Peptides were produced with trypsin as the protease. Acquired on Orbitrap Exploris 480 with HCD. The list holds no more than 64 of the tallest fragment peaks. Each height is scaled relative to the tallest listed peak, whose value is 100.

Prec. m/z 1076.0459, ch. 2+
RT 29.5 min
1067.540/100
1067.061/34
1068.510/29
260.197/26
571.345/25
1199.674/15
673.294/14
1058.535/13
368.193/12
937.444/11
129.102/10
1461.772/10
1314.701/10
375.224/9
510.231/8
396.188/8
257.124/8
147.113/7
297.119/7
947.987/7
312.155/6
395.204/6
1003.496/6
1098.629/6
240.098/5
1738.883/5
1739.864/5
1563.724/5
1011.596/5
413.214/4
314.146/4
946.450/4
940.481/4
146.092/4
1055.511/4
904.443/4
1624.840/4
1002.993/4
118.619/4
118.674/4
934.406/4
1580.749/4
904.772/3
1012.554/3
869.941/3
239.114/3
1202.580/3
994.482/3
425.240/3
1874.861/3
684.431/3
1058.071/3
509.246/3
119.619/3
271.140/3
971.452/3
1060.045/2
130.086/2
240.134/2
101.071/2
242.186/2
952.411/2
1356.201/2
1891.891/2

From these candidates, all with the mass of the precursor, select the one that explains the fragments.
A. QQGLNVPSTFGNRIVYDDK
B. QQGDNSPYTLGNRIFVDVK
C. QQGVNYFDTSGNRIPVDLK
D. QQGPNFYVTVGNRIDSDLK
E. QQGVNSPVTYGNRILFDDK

QQGVNYFDTSGNRIPVDLK (C). Matched fragment ions of the b and y series: 5 for A, 5 for B, 22 for C, 9 for D and 9 for E.

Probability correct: 0.99
Annotation: 147.113 y1; 260.197 y2; 375.224 y3; 571.345 y5; 684.431 y6; 1011.596 y9; 1098.629 y10; 1199.674 y11; 1314.701 y12; 1461.772 y13; 1624.840 y14; 1738.883 y15; 869.941 y15^2; 947.987 y17^2; 257.124 b2; 314.146 b3; 413.214 b4; 952.411 b8; 1580.749 b14; 1891.891 b17; 946.450 b17^2; 1002.993 b18^2; 129.102 y1-H2O; 130.086 y1-NH3; 242.186 y2-H2O; 1003.496 y18-NH3^2; 239.114 b2-H2O; 240.098 b2-NH3; 297.119 b3-NH3; 395.204 b4-H2O; 396.188 b4-NH3; 509.246 b5-H2O; 510.231 b5-NH3; 673.294 b6-NH3; 934.406 b8-H2O; 1563.724 b14-NH3; 1874.861 b17-NH3; 937.444 b17-H2O^2; 994.482 b18-NH3^2; 101.071 a1; 1067.540 p-NH3^2; 271.140 internal GVN; 312.155 internal PVD; 425.240 internal IPVD